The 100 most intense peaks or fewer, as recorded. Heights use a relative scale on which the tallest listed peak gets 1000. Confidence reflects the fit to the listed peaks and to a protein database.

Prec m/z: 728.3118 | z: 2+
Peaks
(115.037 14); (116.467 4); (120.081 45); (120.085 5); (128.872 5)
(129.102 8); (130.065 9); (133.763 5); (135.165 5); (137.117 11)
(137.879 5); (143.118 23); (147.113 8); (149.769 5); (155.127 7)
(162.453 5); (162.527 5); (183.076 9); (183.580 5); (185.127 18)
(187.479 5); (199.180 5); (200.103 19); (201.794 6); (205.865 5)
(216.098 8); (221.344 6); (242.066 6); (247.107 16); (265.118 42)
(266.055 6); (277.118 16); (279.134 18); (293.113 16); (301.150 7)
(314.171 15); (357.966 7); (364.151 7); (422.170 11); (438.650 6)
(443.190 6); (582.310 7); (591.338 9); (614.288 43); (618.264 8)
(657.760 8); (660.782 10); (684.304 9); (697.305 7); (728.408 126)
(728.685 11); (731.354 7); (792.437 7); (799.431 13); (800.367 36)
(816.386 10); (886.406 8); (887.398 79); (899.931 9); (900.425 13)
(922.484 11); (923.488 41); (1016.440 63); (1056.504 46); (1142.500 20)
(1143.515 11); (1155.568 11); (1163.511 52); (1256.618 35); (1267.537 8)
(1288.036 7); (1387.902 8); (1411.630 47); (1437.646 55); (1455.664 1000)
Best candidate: EYFESWGESGEK[+8.0142], 0.90
Molecular formula: C59[13C]6H86N12[15N]2O24
Calculated monoisotopic mass: 1454.6081 Da
Backbone bonds with an ion: 6 of 11
From protein: Lanosterol 14-alpha demethylase (CYP51A1, Q16850)
Protein positions: 187-198
Observed mass: 1454.609 Da
Residues the ladder does not order: E1-Y2, G7-E11
Peaks accounted for:
mz,ion
155.127,y(1) +K[+8.0142]
614.288,y(6)
800.367,y(7) +W
887.398,y(8) +S
1016.440,y(9) +E
1163.511,y(10) +F
293.113,b(2) +EY
137.117,y(1)-H2O
422.170,b(3)-H2O
265.118,a(2)
364.151,internal FES
120.081,Imm-F

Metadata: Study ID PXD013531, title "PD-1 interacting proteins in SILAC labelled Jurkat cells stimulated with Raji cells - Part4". The origin of the sample is Homo sapiens. Conditions of this sample: strain: Jurkat T cells with heavy-labelled Raji B cells; material: PD-1-OST affinity-purified complexes from cell lysate; extract: Strep-Tactin affinity purification. The proteins underwent trypsin digestion. Note that the instrument was Orbitrap Fusion Lumos. The peak lists were processed by MaxQuant, which moves fragments of known charge to their 1+ m/z.